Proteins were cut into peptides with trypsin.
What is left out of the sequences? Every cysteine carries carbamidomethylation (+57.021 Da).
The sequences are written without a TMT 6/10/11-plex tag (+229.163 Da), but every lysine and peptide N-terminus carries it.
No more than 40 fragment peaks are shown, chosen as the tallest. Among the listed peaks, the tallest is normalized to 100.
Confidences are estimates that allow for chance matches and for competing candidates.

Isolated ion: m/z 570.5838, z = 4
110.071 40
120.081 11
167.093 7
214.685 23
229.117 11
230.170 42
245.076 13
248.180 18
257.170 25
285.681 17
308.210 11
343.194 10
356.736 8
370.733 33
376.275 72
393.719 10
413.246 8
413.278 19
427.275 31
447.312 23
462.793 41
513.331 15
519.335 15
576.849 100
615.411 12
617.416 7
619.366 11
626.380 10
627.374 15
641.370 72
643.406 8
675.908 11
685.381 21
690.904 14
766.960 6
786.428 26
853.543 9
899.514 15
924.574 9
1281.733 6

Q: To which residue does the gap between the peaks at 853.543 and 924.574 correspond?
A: The gap equals 71.031 and corresponds to alanine (A), which has a residue mass of 71.037.

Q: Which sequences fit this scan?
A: RGSLPIALDEVITDGHK
Certainty: almost certain

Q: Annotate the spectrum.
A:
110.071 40 imm H
120.081 11 n/a
167.093 7 n/a
214.685 23 n/a
229.117 11 internal LD
230.170 42 tag ion
245.076 13 internal DE
248.180 18 n/a
257.170 25 y2²⁺
285.681 17 y3²⁺
308.210 11 n/a
343.194 10 y4²⁺
356.736 8 n/a
370.733 33 b5²⁺
376.275 72 y1
393.719 10 y5²⁺
413.246 8 n/a
413.278 19 n/a
427.275 31 b6²⁺
447.312 23 n/a
462.793 41 b7²⁺
513.331 15 y2
519.335 15 b8²⁺
576.849 100 b9²⁺
615.411 12 a4
617.416 7 n/a
619.366 11 n/a
626.380 10 b4-NH3
627.374 15 n/a
641.370 72 b10²⁺
643.406 8 b4
675.908 11 n/a
685.381 21 y4
690.904 14 b11²⁺
766.960 6 n/a
786.428 26 y5
853.543 9 b6
899.514 15 y6
924.574 9 b7
1281.733 6 b10

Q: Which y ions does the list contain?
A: y1, y2, y3, y4, y5 and y6.

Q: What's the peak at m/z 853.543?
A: It is b6 at m/z 853.543: the first 6 residues (RGSLPI), charge 1+.